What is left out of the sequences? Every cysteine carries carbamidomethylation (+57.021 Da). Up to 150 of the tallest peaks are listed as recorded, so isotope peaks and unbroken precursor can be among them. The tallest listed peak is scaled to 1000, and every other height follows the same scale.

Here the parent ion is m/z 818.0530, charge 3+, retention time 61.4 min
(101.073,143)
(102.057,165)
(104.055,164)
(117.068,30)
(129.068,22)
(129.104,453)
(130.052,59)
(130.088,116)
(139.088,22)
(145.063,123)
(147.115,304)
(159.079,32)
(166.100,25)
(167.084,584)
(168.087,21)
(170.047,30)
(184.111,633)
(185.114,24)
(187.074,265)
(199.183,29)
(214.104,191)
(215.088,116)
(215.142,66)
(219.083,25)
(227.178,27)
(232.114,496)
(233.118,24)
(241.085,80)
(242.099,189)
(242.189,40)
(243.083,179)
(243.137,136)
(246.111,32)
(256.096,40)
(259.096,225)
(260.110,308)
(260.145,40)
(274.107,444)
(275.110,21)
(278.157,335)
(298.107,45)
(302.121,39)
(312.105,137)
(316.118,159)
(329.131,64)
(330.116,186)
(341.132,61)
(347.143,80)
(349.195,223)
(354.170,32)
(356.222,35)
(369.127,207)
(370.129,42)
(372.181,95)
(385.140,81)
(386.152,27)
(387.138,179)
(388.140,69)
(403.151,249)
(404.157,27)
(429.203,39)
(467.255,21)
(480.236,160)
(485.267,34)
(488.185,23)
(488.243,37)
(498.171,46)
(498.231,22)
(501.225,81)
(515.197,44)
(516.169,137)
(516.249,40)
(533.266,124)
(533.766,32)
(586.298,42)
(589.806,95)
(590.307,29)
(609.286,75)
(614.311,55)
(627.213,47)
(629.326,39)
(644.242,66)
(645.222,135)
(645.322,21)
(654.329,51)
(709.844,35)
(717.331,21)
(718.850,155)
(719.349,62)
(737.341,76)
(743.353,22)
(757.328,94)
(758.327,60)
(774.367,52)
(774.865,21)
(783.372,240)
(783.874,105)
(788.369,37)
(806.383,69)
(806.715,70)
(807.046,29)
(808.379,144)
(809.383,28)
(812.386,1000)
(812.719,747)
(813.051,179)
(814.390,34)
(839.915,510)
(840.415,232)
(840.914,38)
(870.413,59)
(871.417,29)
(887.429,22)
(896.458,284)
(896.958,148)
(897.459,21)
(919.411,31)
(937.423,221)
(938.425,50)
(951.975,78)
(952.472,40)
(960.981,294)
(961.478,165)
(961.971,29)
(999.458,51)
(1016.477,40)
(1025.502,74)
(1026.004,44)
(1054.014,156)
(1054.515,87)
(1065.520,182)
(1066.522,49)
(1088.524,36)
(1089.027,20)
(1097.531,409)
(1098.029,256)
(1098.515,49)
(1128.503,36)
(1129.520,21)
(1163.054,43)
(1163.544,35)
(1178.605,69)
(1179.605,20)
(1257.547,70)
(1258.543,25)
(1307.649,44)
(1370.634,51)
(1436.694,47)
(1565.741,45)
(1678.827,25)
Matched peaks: y1 147.115, y2 278.157, y3 349.195, y4 480.236, y5 609.286, y6 737.341, y7 808.379, y8 937.423, y9 1065.520, y9^2 533.266, y10 1178.605, y10^2 589.806, y11 1307.649, y11^2 654.329, y12 1436.694, y12^2 718.850, y13 1565.741, y13^2 783.372, y14 1678.827, y14^2 839.915, y15^2 896.458, y16^2 960.981, y17^2 1025.502, y18^2 1054.014, y19^2 1097.531, y1-18 129.104, y1-17 130.088, y2-18 260.145, y8-18 919.411, y11-18^2 645.322, y12-18^2 709.844, y13-18^2 774.367, y16-18^2 951.975, y19-18^2 1088.524, int. SGE-18 256.096, int. SGE 274.107, int. GEE-18 298.107, int. GEE 316.118, int. EEI-18 354.170, int. EIL 356.222, int. EEE-18 370.129, int. EEI 372.181, int. EEE 388.140, int. SGEE 403.151, int. GEEI 429.203, int. EEIL 485.267, int. LEEE 501.225, imm. Q 101.073, imm. E 102.057, imm. M 104.055, int. SGE M+1 275.110, int. SGEE M+1 404.157, y9^2 M+1 533.766, y10^2 M+1 590.307, y12^2 M+1 719.349, y13-18^2 M+1 774.865, y13^2 M+1 783.874, y7 M+1 809.383, y14^2 M+1 840.415, y14^2 M+2 840.914, y15^2 M+1 896.958, y15^2 M+2 897.459, y8 M+1 938.425, y16-18^2 M+1 952.472, y16^2 M+1 961.478, y17^2 M+1 1026.004, y18^2 M+1 1054.515, y9 M+1 1066.522, y19-18^2 M+1 1089.027, y19^2 M+1 1098.029, y10 M+1 1179.605
Suggested sequence: (-17.03)-QM(+15.99)SGEEILEEEIKEAQEMAMK 90%
Mods: cyclisation to pyroglutamate on the N-terminus and oxidation on M2 | Monoisotopic mass: 2451.0855 Da | Explained intensity: 49% | Cleavages seen: 19 of 20 | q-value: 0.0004

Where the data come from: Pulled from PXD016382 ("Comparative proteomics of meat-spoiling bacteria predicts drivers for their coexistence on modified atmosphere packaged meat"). Sample details: material: bacterial cells; medium: meat simulation medium; time: exponential growth phase. The protease used was trypsin. Fragment spectra were generated by HCD and measured on Q Exactive HF-X.